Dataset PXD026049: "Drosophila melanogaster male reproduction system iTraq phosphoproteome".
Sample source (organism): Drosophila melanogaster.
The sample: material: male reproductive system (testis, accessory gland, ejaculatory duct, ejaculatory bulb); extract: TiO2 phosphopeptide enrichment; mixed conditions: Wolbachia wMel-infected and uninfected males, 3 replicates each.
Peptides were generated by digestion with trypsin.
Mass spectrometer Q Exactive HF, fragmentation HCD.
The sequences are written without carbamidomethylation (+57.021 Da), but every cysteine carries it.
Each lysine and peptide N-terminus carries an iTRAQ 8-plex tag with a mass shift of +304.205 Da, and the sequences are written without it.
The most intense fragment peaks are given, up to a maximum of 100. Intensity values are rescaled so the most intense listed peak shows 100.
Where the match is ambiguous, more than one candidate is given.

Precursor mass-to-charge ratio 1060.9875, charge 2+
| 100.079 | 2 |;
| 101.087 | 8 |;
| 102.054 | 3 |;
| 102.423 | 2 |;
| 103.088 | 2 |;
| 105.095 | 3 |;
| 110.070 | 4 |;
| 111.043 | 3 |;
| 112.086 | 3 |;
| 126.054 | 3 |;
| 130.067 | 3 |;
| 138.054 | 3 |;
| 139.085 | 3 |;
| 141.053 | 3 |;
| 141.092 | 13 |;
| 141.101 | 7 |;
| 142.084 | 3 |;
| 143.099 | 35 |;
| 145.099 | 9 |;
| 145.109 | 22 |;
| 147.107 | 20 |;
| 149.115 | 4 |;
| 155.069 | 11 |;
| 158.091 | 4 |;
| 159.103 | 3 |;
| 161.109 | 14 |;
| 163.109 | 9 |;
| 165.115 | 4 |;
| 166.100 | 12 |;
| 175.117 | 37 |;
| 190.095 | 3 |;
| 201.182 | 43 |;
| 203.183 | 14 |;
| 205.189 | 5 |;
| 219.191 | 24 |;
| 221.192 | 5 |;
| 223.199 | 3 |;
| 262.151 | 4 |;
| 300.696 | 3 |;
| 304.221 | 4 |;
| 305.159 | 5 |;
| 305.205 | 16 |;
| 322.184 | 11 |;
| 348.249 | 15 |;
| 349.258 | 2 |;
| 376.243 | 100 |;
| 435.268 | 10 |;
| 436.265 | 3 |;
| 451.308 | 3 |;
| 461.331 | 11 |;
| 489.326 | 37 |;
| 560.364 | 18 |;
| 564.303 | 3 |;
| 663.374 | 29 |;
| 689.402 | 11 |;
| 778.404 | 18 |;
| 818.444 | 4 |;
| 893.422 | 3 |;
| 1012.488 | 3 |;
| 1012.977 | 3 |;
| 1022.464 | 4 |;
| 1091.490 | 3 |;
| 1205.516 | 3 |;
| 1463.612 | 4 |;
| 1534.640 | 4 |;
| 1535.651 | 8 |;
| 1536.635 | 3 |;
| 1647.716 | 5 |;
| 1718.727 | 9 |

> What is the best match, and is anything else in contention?
ALAEENS(+79.97)EDDVEIFR
Posterior probability: 99%
Other candidates: none found

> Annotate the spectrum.
102.054	Imm-E
112.086	Imm-R-NH3
158.091	y1-NH3+
175.117	y1+
305.159	y2-NH3+
305.205	cleaved tag
322.184	y2+
348.249	a1+
376.243	b1+
435.268	y3+
461.331	a2+
489.326	b2+
560.364	b3+
564.303	y4+
663.374	y5+
689.402	b4+
778.404	y6+
818.444	b5+
893.422	y7+
1022.464	y8+
1091.490	y9-H3PO4+
1205.516	y10-H3PO4+
1463.612	y12-H3PO4+
1534.640	y13-H3PO4+
1647.716	y14-H3PO4+

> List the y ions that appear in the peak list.
y1, y2, y3, y4, y5, y6, y7 and y8.